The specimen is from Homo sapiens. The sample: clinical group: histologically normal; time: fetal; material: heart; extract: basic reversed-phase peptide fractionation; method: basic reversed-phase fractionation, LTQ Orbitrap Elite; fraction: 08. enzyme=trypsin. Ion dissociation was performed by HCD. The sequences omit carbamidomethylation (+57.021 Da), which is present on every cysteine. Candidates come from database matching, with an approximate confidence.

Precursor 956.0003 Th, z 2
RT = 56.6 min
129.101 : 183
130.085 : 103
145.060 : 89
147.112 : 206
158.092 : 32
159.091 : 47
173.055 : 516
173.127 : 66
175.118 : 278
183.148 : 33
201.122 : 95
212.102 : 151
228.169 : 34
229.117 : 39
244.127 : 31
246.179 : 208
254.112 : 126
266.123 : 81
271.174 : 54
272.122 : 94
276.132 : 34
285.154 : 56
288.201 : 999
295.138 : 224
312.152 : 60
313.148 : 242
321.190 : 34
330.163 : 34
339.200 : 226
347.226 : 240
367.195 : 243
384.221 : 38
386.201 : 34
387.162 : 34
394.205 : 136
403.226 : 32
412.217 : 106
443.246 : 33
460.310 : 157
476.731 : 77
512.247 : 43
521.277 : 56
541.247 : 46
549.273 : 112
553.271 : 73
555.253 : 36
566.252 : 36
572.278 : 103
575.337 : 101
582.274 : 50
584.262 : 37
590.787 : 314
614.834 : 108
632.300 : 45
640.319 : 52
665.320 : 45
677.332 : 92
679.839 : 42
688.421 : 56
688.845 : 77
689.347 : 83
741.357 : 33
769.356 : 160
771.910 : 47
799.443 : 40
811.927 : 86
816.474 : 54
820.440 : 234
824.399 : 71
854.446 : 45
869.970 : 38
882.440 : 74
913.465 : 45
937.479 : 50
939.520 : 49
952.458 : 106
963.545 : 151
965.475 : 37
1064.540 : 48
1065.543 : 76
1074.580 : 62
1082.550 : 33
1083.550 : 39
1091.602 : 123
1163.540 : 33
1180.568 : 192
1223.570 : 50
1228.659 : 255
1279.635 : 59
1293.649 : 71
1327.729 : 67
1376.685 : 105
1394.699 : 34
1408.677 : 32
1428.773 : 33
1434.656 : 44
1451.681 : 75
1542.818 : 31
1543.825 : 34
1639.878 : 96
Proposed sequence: [Carbamyl]-EVPNTVHQFQLDITVK (99%)
Modified residues: carbamylation on the N-terminus
Chemical formula: C85H135N23O27
Calculated monoisotopic mass: 1909.9898 Da
Source protein: NADH dehydrogenase [ubiquinone] 1 alpha subcomplex subunit 6 (NDUFA6, P56556)
Protein's organism: Homo sapiens
Stretches of unproven order: none
Assigned peaks: 129.101 is y1-18 | 130.085 is y1-17 | 145.060 is a1 | 147.112 is y1 | 173.055 is b1 | 228.169 is y2-18 | 244.127 is a2 | 246.179 is y2 | 254.112 is b2-18 | 272.122 is b2 | 295.138 is PNT-18 internal | 312.152 is DIT-18 internal | 313.148 is PNT internal | 330.163 is DIT internal | 347.226 is y3 | 412.217 is VPNT internal | 443.246 is LDIT internal | 460.310 is y4 | 541.247 is HQFQ internal | 549.273 is PNTVH internal | 566.252 is b5-18 | 575.337 is y5 | 584.262 is b5 | 614.834 is y10(2+) | 665.320 is b6-18 | 677.332 is PNTVHQ internal | 688.421 is y6 | 771.910 is y13(2+) | 799.443 is y7-17 | 811.927 is y14-17(2+) | 816.474 is y7 | 820.440 is y14(2+) | 824.399 is b14-18(2+) | 869.970 is y15(2+) | 963.545 is y8 | 1074.580 is y9-17 | 1091.602 is y9 | 1223.570 is b10 | 1228.659 is y10 | 1327.729 is y11 | 1428.773 is y12 | 1434.656 is b12-17 | 1451.681 is b12 | 1542.818 is y13 | 1543.825 is y13+i | 1639.878 is y14